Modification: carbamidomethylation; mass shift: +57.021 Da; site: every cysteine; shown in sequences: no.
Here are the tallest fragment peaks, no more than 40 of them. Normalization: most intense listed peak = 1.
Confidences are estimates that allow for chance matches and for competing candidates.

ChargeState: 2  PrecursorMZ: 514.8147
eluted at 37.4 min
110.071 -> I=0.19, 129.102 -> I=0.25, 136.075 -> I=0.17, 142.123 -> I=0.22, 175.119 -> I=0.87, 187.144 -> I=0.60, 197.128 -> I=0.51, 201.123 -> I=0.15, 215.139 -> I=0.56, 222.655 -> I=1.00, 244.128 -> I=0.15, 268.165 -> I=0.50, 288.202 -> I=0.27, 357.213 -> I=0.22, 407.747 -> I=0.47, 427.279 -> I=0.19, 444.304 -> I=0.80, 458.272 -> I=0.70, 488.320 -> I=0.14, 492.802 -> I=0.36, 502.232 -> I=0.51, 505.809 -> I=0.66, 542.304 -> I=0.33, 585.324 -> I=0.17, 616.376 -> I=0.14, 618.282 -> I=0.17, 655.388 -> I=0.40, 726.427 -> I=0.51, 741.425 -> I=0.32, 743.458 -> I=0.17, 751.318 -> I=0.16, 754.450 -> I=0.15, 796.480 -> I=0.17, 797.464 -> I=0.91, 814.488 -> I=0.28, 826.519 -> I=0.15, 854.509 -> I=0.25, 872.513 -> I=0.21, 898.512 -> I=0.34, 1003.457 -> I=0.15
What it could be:
1) LTAALDRLR - 0.99
PTMs: none
Molecular formula: C44H81N15O13
Monoisotopic mass: 1027.6138 Da
Error: +1.0 ppm
Source protein: Polyamine deacetylase HDAC10 (HDAC10, Q969S8)
Position in protein: 31-39
Protein's organism: Homo sapiens
Measured neutral mass: 1027.615 Da
Order not fixed by the main ion series: L5-D6
Fragment annotation:
110.071 -> I=0.19 (unassigned), 129.102 -> I=0.25 (unassigned), 136.075 -> I=0.17 (unassigned), 142.123 -> I=0.22 (unassigned), 175.119 -> I=0.87 (y1), 187.144 -> I=0.60 (a2), 197.128 -> I=0.51 (b2-H2O), 201.123 -> I=0.15 (unassigned), 215.139 -> I=0.56 (b2), 222.655 -> I=1.00 (unassigned), 244.128 -> I=0.15 (int. TAA), 268.165 -> I=0.50 (b3-H2O), 288.202 -> I=0.27 (y2), 357.213 -> I=0.22 (b4), 407.747 -> I=0.47 (y7++), 427.279 -> I=0.19 (y3-NH3), 444.304 -> I=0.80 (y3), 458.272 -> I=0.70 (y8++), 488.320 -> I=0.14 (unassigned), 492.802 -> I=0.36 (unassigned), 502.232 -> I=0.51 (unassigned), 505.809 -> I=0.66 (prec-H2O++), 542.304 -> I=0.33 (y4-NH3), 585.324 -> I=0.17 (b6), 616.376 -> I=0.14 (unassigned), 618.282 -> I=0.17 (unassigned), 655.388 -> I=0.40 (y5-NH3), 726.427 -> I=0.51 (y6-NH3), 741.425 -> I=0.32 (b7), 743.458 -> I=0.17 (y6), 751.318 -> I=0.16 (unassigned), 754.450 -> I=0.15 (unassigned), 796.480 -> I=0.17 (y7-H2O), 797.464 -> I=0.91 (y7-NH3), 814.488 -> I=0.28 (y7), 826.519 -> I=0.15 (a8), 854.509 -> I=0.25 (b8), 872.513 -> I=0.21 (unassigned), 898.512 -> I=0.34 (y8-NH3), 1003.457 -> I=0.15 (unassigned)

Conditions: Sample: Homo sapiens. Cleavage enzyme: trypsin. Fragmented by HCD.